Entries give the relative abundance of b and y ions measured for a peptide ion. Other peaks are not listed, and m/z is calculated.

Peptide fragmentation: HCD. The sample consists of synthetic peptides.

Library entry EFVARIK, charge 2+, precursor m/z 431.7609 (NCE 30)
147.11 12 y1
244.17 4 y4^2+
260.20 5 y2
277.12 17 b2
293.71 20 y5^2+
367.24 13 y6^2+
376.19 1 b3
416.30 19 y3
487.34 98 y4
586.40 100 y5
603.32 7 b5
716.41 5 b6
733.47 9 y6

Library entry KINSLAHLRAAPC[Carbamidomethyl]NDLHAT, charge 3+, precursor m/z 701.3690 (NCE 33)
120.07 24 y1
191.10 10 y2
242.19 16 b2
328.16 33 y3
441.25 12 y4
535.24 20 y10^2+
556.35 6 b5
588.35 12 b11^2+
716.90 8 b13^2+
738.36 8 y13^2+
773.88 18 y14^2+
831.43 100 b15^2+
887.97 67 b16^2+
927.40 8 y8
930.96 27 y17^2+
956.50 14 b17^2+
987.50 16 y18^2+
1175.70 8 b11

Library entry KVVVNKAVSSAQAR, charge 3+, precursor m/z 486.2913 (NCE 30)
175.12 19 y1
228.17 10 b2
327.24 10 b3
370.24 10 b7^2+
374.21 10 y3
419.78 10 b8^2+
426.31 10 b4
445.25 14 y4
459.26 10 y9^2+
516.28 19 y10^2+
532.28 33 y5
565.82 24 y11^2+
615.35 86 y12^2+
619.32 100 y6
664.89 43 y13^2+
668.45 5 b6
718.38 67 y7
739.48 10 b7
789.42 43 y8
917.52 5 y9
1031.56 10 y10

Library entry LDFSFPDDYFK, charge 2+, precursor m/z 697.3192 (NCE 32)
147.11 5 y1
229.12 36 b2
294.18 11 y2
376.19 9 b3
392.68 6 y6^2+
457.24 16 y3
466.21 5 y7^2+
572.27 17 y4
687.30 6 y5
784.35 100 y6
931.42 28 y7
1018.45 28 y8
1165.52 14 y9
1280.55 8 y10

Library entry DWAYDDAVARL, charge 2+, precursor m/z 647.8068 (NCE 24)
132.10 2 y1
288.20 8 y2
302.11 97 b2
359.24 18 y3
373.15 63 b3
458.31 11 y4
461.74 1 y8^2+
497.25 3 y9^2+
529.35 10 y5
536.21 8 b4
582.26 6 b10^2+
590.29 3 y10^2+
644.37 18 y6
651.24 3 b5
759.40 54 y7
766.27 1 b6
837.30 3 b7
922.46 84 y8
936.37 3 b8
993.50 100 y9
1007.41 1 b9

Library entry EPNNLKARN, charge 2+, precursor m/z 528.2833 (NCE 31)
133.06 13 y1
289.16 19 y2
360.20 66 y3
415.24 32 y7^2+
462.26 89 b8^2+
463.76 100 y8^2+
488.29 70 y4
601.38 38 y5
715.42 13 y6
829.46 19 y7

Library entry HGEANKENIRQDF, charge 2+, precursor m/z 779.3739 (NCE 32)
195.09 89 b2
324.13 50 b3
395.17 29 b4
409.17 4 y3
509.21 26 b5
565.27 23 y4
575.29 17 b10^2+
582.29 6 y9^2+
617.81 6 y10^2+
637.31 20 b6
639.32 11 b11^2+
678.36 11 y5
682.33 12 y11^2+
696.83 100 b12^2+
710.84 64 y12^2+
792.40 38 y6
880.39 8 b8
921.44 52 y7
993.47 8 b9
1049.54 34 y8
1163.58 29 y9
1234.62 49 y10
1363.66 45 y11
1420.68 71 y12

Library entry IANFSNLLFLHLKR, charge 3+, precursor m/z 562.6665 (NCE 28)
175.12 10 y1
185.13 32 b2
299.17 10 b3
303.21 3 y2
407.26 3 y6^2+
416.30 4 y3
463.80 3 y7^2+
553.36 9 y4
577.36 10 y9^2+
620.88 40 y10^2+
647.31 2 b6
666.44 6 y5
692.39 2 b12^2+
694.41 30 y11^2+
751.44 100 y12^2+
786.95 77 y13^2+
813.51 11 y6
926.59 8 y7
1153.72 3 y9
1240.75 2 y10

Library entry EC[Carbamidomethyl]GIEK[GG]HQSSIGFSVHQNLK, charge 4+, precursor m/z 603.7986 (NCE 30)
147.11 36 y1
260.20 9 y2
290.08 22 b2
320.18 39 y5^2+
347.10 8 b3
369.72 14 y6^2+
374.24 13 y3
413.23 12 y7^2+
416.19 4 b6^2+
484.72 8 b7^2+
486.77 9 y8^2+
502.30 29 y4
515.28 45 y9^2+
527.94 13 y14^3+
608.66 50 y15^3+
615.34 16 y11^2+
639.36 83 y5
651.67 49 y16^3+
658.85 33 y12^2+
689.36 31 y17^3+
708.37 100 y18^3+
722.88 15 y13^2+
738.43 22 y6
761.71 14 y19^3+
791.41 44 y14^2+
825.46 38 y7
912.48 6 y15^2+
972.53 14 y8
1029.55 48 y9

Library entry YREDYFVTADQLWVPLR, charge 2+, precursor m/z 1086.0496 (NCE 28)
564.24 67 b4
911.55 100 y7
1260.55 67 b10
1607.86 67 y13

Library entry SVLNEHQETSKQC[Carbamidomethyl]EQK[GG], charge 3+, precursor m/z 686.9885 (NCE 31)
187.11 60 b2
261.16 39 y1
300.19 9 b3
389.21 8 y2
414.23 3 b4
469.22 2 b8^2+
518.26 2 y3
543.28 3 b5
561.76 3 y8^2+
627.31 2 b11^2+
678.29 9 y4
680.34 4 b6
691.34 7 b12^2+
758.84 17 y11^2+
771.35 5 b13^2+
806.35 7 y5
808.39 5 b7
823.37 22 y12^2+
835.88 11 b14^2+
880.39 57 y13^2+
899.90 27 b15^2+
934.44 5 y6
936.93 95 y14^2+
937.44 100 b8
1021.47 6 y7
1038.49 5 b9
1122.52 4 y8
1125.52 4 b10
1251.56 4 y9
1253.61 3 b11
1379.62 2 y10

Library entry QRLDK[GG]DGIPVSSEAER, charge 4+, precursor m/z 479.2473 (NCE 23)
175.12 5 y1
285.17 2 b2
296.14 13 y5^2+
304.16 7 y2
339.66 15 y6^2+
347.52 3 b8^3+
375.20 40 y3
378.21 1 b5^2+
379.87 27 b9^3+
412.89 2 b10^3+
435.73 3 b6^2+
437.72 16 y8^2+
441.91 4 b11^3+
464.24 2 b7^2+
504.24 34 y4
520.78 65 b8^2+
569.30 37 b9^2+
591.27 45 y5
618.84 37 b10^2+
662.35 11 b11^2+
678.31 100 y6
705.87 6 b12^2+
755.42 2 b5
770.39 2 b13^2+
777.37 5 y7
874.43 3 y8
927.46 2 b7
1040.55 9 b8